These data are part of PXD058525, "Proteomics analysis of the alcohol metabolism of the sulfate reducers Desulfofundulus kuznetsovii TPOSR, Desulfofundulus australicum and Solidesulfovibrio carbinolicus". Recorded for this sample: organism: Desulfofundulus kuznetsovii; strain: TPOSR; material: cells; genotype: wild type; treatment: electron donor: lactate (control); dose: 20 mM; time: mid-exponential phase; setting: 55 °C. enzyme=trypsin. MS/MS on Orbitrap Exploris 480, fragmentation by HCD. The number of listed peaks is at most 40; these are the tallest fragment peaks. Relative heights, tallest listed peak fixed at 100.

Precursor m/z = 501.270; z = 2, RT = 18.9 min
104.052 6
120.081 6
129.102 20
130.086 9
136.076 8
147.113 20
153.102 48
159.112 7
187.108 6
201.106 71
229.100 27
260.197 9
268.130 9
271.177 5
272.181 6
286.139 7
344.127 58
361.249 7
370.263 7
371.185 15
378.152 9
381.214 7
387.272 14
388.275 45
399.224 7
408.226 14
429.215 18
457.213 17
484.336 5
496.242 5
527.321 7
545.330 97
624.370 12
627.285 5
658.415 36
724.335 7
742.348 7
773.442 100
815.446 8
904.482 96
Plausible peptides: {"PMDIPSTIK": "confident"}
Modifications: none
Formula: C44H76N10O14S
Theoretical neutral mass: 1000.5263 Da
Cleavages seen: 7 of 8
Protein match: Putative adenylylsulfate reductase-associated electron transfer protein QmoB (SAMN02745219_03060, A0A1M6L585)
Location: 483-491
Precursor neutral mass: 1000.525 Da
Cleavage: one end was not made by the enzyme
Assignments: 104.052 (immonium M) | 129.102 (y1-H2O) | 130.086 (y1-NH3) | 147.113 (y1) | 201.106 (a2) | 229.100 (b2) | 260.197 (y2) | 268.130 (int. PST-H2O) | 286.139 (int. PST) | 344.127 (b3) | 361.249 (y3) | 399.224 (int. IPST) | 429.215 (a4) | 457.213 (b4) | 527.321 (y5-H2O) | 545.330 (y5) | 658.415 (y6) | 724.335 (b7-H2O) | 742.348 (b7) | 773.442 (y7) | 904.482 (y8)